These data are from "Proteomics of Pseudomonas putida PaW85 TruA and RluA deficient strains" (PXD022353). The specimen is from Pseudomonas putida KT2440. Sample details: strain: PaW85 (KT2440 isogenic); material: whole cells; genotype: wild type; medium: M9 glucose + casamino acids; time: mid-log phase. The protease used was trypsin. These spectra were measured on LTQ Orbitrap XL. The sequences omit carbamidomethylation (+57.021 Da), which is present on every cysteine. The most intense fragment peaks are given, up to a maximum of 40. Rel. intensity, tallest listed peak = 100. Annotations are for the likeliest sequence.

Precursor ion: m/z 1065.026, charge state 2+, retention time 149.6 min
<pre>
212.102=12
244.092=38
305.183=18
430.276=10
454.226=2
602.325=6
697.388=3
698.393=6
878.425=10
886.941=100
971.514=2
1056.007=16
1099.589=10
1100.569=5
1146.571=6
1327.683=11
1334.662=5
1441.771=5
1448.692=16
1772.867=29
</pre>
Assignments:
- y16 2+, 886.941
- b2, 244.092
- y16, 1772.867
- y3, 305.183
- y13, 1448.692
- precursor-H2O 2+, 1056.007
- int PN, 212.102
- y16-NH3 2+, 878.425
- y10, 1146.571
- y12, 1334.662
- b4, 454.226
Proposed sequence: ENIPNINSTHFSVEEISAK
Confidence: 0.90
Chemical formula: C92H145N25O33 | Monoisotopic mass: 2128.0437 Da | Bond coverage: 7 of 18 | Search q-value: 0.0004 | Protein match: Putative phosphoenolpyruvate synthase regulatory protein (PP_2081, Q88L54) | Location: 242-260